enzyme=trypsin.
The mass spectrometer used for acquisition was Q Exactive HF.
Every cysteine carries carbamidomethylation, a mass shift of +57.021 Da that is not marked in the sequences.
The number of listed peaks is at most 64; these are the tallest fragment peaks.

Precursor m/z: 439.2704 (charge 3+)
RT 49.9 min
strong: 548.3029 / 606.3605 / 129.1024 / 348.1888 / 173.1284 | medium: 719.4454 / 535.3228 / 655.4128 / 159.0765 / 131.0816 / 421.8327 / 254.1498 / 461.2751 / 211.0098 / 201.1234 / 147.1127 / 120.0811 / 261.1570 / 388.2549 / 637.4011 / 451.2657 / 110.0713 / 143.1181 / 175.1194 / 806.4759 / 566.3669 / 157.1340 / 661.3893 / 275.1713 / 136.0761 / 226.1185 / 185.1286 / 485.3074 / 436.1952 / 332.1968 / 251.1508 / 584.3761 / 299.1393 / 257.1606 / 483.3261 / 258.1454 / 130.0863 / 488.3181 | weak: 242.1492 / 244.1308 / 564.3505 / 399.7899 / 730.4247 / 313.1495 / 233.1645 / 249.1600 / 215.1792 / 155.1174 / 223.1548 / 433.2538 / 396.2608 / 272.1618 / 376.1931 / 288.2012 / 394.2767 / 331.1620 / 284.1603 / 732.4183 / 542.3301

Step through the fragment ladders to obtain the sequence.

Precursor neutral mass is 1314.789 Da (m/z 439.2704, charge state 3+).

y ladder (C-terminus first), start = water + proton (19.018):
y1 147.1127: +128.0949 = K
y2 261.1570: +114.0443 = N
y3 348.1888: +87.0318 = S
y4 461.2751: +113.0863 = L/I
y5 548.3029: +87.0278 = S
y6 661.3893: +113.0864 = L/I
y7 732.4183: +71.0290 = A
MH+ - last y ion: 583.38 = an open gap

b fragments, read from the N-terminus, starting with one proton (1.007):
b 483.3261: +482.3188 = an open gap
b 584.3761: +101.0500 = T
b 655.4128: +71.0367 = A

Result: [482.3188 Da]TALSLSNK, incomplete where a mass is shown. Each L may be isoleucine.

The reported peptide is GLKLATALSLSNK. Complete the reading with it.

482.3188 Da is GLKLA, whose residues add up to 482.322.
Total: 1314.787 Da calculated, 1314.789 Da from the precursor.

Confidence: 99%
Peak assignments: {"y1": 147.1127, "y2": 261.1570, "y2 2+": 131.0816, "y3": 348.1888, "y4": 461.2751, "y5": 548.3029, "y6": 661.3893, "y7": 732.4183, "b5": 483.3261, "b6": 584.3761, "b7": 655.4128, "y1-H2O": 129.1024, "y1-NH3": 130.0863, "y2-NH3": 244.1308, "y3-NH3": 331.1620, "y11-H2O 2+": 564.3505, "b4-H2O": 394.2767, "b5-H2O 2+": 233.1645, "b6-H2O": 566.3669, "b7-H2O": 637.4011, "a2": 143.1181, "internal ALS-H2O": 254.1498, "internal ALS": 272.1618}